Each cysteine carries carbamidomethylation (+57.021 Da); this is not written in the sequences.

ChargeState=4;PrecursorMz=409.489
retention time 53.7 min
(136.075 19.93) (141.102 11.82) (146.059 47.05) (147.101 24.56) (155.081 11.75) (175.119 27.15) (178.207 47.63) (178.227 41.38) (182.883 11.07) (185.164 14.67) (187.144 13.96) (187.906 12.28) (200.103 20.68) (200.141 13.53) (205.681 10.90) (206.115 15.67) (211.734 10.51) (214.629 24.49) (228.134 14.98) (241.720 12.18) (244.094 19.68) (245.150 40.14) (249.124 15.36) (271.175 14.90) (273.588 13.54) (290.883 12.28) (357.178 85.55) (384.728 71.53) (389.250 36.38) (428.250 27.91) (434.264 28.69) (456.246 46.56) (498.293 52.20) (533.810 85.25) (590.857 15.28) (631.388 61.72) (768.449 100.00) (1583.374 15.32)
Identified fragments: y1 +R = 175.119 | y3 +TI = 389.250 | y4 +K[GG] = 631.388 | y5 +H = 768.449 | y5^2 = 384.728 | y6^2 +V = 434.264 | y8^2 +GA = 498.293 | y9^2 +A = 533.810 | b3 +LDQ = 357.178 | b4 +V = 456.246 | y2-NH3 = 271.175 | a4 = 428.250 | AGA internal = 200.103 | QV-CO internal = 200.141 | QV internal = 228.134 | DQ internal = 244.094
Suggested sequence: LDQVIAGAVHK[GG]TIR, probability 99%
Mods: a diglycine remnant of ubiquitin on K11; Explained intensity: 62%; Bond coverage: 9 of 13; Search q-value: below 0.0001; Source protein: Modulator of apoptosis 1 (MOAP1, Q96BY2); Taxon: Homo sapiens

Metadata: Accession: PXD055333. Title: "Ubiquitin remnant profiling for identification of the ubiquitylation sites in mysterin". organism=Homo sapiens. Sample conditions: strain: HEK293T; material: cells; genotype: mysterin RZ finger mutant (H4509A) overexpression; extract: K-ε-GG ubiquitin remnant peptide enrichment. Digested with trypsin. Measured on Orbitrap Fusion Lumos (HCD).